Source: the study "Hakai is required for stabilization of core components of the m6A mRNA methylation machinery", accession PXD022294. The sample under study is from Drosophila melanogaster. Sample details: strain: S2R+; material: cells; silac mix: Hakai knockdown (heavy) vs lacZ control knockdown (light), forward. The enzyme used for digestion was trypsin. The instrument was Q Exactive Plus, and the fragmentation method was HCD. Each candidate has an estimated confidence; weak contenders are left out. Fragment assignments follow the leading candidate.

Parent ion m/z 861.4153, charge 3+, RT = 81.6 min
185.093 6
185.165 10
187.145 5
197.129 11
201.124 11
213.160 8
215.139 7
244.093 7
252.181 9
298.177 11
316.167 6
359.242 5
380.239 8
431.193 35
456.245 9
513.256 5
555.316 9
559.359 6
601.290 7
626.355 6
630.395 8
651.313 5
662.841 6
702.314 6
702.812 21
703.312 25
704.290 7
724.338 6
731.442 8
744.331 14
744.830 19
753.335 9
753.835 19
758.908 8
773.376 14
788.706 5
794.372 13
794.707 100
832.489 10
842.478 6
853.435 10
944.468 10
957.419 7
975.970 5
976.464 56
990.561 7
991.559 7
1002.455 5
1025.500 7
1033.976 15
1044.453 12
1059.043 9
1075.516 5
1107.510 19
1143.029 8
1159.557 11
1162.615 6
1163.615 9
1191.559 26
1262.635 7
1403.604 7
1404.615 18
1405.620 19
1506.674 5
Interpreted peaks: 794.707 (y20+++); 976.464 (y16++); 431.193 (internal-PAFD); 1191.559 (y20++); 1107.510 (y18++); 1033.976 (y17++); 298.177 (b3); 201.124 (b2); 1159.557 (y20-CH4SO++); 944.468 (y16-CH4SO++); 252.181 (y2); 380.239 (y3); 1143.029 (y19++); 1403.604 (b13-H2O); 1025.500 (y8); 316.167 (internal-PAF); 662.841 (y10++); 1075.516 (y18-CH4SO++); 513.256 (y8++)
Assignment: TVPAFDPAEQSDYK(+8)HM(ox)FVDQPK(+8) (confidence 90%)
Monoisotopic mass: 2581.2130 Da
Precursor mass error: +4.3 ppm
Matched intensity: 46%
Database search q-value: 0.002
Source protein: Lariat debranching enzyme (ldbr, Q9VSD7)
Neutral mass: 2581.224 Da